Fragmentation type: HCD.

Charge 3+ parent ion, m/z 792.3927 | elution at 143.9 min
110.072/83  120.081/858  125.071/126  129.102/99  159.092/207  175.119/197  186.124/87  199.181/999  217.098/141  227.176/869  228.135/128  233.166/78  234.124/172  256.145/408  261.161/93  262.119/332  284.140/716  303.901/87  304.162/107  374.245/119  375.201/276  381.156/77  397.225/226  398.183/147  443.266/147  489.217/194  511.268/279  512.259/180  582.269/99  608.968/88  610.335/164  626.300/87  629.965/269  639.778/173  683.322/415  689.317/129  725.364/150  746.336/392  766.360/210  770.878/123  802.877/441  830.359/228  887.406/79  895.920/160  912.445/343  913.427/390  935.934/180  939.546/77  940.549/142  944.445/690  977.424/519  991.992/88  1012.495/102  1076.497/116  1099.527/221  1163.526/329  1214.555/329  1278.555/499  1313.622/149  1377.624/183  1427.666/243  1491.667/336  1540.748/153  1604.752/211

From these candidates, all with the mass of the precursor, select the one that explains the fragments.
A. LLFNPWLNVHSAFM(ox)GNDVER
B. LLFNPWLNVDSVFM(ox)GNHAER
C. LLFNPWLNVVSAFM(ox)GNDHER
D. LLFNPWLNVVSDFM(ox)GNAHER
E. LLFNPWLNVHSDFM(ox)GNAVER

B. Compare the matched b and y ions: 14 for A, 24 for B, 14 for C, 20 for D and 14 for E.

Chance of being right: 0.99
What each peak is: 110.07 imm. H; 120.08 imm. F; 159.09 imm. W; 175.12 y1; 199.18 a2; 227.18 b2; 228.14 internal-LN; 233.17 internal-LF-CO; 234.12 internal-FN-CO; 256.15 internal-PW-CO; 261.16 internal-LF; 262.12 internal-FN; 284.14 internal-PW; 304.16 y2; 374.25 b3; 375.20 y3; 397.23 internal-PWL; 398.18 internal-NPW; 489.22 y8^2+; 511.27 internal-NPWL; 512.26 y4; 582.27 y10^2+; 610.34 internal-PWLNV; 626.30 y5; 639.78 y11^2+; 683.32 y6; 689.32 y12^2+; 725.36 internal-PWLNVD; 746.34 y13^2+; 766.36 y7-CH4SO; 770.88 y14-CH4SO^2+; 802.88 y14^2+; 830.36 y7; 887.41 y15-NH3^2+; 895.92 y15^2+; 912.45 y16-CH4SO^2+; 913.43 y8-CH4SO; 935.93 y16-NH3^2+; 944.45 y16^2+; 977.42 y8; 991.99 b17-H2O^2+; 1012.50 y9-CH4SO; 1076.50 y9; 1099.53 y10-CH4SO; 1163.53 y10; 1214.56 y11-CH4SO; 1278.56 y11; 1313.62 y12-CH4SO; 1377.62 y12; 1427.67 y13-CH4SO; 1491.67 y13; 1540.75 y14-CH4SO; 1604.75 y14